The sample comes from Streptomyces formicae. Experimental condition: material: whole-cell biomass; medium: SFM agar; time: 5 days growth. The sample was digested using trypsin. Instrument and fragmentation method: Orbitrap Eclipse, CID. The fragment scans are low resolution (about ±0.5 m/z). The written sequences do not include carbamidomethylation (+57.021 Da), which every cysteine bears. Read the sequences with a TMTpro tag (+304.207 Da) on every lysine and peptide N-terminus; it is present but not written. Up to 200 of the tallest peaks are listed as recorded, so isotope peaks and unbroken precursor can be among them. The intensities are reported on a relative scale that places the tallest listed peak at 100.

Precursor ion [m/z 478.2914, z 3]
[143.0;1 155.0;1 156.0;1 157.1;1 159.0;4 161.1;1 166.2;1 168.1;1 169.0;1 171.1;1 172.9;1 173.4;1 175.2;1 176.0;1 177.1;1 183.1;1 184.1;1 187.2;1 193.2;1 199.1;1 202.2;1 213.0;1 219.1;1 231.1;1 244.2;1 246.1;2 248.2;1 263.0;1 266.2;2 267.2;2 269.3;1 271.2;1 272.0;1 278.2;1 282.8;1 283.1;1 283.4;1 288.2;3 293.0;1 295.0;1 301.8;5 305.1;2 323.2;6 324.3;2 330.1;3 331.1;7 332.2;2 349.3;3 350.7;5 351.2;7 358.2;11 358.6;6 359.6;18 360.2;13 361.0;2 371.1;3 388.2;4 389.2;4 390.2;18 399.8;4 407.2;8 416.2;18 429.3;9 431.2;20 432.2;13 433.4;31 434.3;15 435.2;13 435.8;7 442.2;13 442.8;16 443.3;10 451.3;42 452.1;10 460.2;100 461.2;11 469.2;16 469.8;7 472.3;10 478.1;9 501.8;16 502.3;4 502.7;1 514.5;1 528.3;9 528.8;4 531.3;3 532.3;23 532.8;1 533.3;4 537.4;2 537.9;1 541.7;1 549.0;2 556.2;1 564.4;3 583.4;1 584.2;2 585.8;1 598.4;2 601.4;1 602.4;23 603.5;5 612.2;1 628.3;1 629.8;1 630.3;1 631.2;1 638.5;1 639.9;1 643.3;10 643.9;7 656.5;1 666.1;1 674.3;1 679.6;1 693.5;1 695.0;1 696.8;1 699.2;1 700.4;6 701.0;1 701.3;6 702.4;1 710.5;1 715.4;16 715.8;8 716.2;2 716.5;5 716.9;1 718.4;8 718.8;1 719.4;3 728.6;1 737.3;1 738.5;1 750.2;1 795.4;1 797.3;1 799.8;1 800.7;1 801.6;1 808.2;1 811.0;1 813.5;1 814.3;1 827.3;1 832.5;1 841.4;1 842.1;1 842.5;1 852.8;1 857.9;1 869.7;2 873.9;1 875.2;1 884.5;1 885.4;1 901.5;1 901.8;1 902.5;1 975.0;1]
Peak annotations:
y5	602.4
y5 2+	301.8
y6 +I	715.4
y6 2+	358.2
y8 2+ +SV	451.3
b2 +LN	532.3
b4 +SV	718.4
b5 2+ +I	416.2
y4-NH3	528.3
y8-H2O 2+	442.2
b4-H2O	700.4
a1	390.2
precursor-H2O 3+	472.3
W immonium	159.0
y5 isotope	603.5
Likeliest peptide: LNSVIGWLAR [very strong]
PTMs: only the fixed ones
Elemental formula: C60[13C]7H110N16[15N]2O16
Mass error: +0.1 ppm
Precursor neutral mass: 1431.852 Da
Residues whose order the peaks leave open: L1-N2, S3-V4, G6-R10